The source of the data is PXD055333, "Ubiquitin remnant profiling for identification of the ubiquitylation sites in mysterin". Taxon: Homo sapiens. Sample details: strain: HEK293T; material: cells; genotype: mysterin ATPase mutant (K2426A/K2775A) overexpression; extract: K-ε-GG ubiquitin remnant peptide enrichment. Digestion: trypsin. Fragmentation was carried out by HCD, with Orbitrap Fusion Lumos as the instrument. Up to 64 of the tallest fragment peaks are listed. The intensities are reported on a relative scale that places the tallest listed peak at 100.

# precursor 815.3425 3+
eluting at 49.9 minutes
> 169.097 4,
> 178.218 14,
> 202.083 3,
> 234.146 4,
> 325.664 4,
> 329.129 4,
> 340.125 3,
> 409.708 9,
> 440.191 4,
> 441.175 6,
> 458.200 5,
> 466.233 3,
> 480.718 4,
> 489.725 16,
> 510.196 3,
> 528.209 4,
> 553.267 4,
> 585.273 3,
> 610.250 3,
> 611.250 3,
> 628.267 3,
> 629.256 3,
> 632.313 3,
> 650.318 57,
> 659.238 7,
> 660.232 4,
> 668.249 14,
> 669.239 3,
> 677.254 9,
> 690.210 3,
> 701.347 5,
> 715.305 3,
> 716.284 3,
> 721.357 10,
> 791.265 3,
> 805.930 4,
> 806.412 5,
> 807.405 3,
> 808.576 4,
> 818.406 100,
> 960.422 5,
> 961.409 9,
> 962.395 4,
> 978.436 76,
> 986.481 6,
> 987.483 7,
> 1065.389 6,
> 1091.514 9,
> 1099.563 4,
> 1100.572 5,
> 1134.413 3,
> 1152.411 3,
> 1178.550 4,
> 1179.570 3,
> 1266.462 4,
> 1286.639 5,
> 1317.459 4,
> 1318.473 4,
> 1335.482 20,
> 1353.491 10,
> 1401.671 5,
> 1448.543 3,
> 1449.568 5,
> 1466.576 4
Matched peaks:
y2 234.146
y4 466.233
y5 553.267
y6 650.318
y6++ 325.664
y7 721.357
y8 818.406
y8++ 409.708
y9 978.436
y9++ 489.725
y10 1091.514
y11 1178.550
b6 458.200
b12 1065.389
b13 1152.411
b14 1266.462
b15 1353.491
b16 1466.576
y6-H2O 632.313
y9-H2O 960.422
y9-NH3 961.409
y9-H2O++ 480.718
b5-NH3 340.125
b6-H2O 440.191
b6-NH3 441.175
b7-NH3 528.209
b8-H2O 628.267
b8-NH3 629.256
b9-H2O 715.305
b9-NH3 716.284
b13-H2O 1134.413
b15-H2O 1335.482
b16-H2O 1448.543
b16-NH3 1449.568
internal PA 169.097
internal SN 202.083
internal C[Carbamidomethyl]PA 329.129
internal PAPSTM 585.273
Suggested sequence: GGAGNTSTSC[Carbamidomethyl]GDSNSIC[Carbamidomethyl]PAPSTMSK (confidence 0.99)
Modified residues: carbamidomethylation on C10 and carbamidomethylation on C17
Theoretical neutral mass: 2443.0050 Da
Precursor mass error: +0.3 ppm
Matched intensity: 76%
Backbone bonds with an ion: 12 of 24
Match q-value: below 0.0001
Protein match: Ribose-5-phosphate isomerase (RPIA, P49247)
Species: Homo sapiens
Measured neutral mass: 2443.006 Da
Order not fixed by the main ion series: G1-T6, S7-D12, T22-M23, S24-K25